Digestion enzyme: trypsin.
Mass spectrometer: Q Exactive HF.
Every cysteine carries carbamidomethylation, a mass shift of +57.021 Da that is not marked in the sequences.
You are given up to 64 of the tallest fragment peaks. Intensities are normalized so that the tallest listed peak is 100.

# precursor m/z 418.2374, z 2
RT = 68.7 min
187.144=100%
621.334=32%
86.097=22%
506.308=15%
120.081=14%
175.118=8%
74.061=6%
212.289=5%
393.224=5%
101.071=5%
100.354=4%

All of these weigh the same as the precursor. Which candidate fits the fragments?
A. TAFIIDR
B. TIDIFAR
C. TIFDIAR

B, which is TIDIFAR. The counts of b and y ions that match are 1 for A, 4 for B and 2 for C.

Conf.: confident
Matched peaks: a1 74.061, Imm-L/I 86.097, Imm-F 120.081, y1 175.118, a2 187.144, y3 393.224, y4 506.308, y5 621.334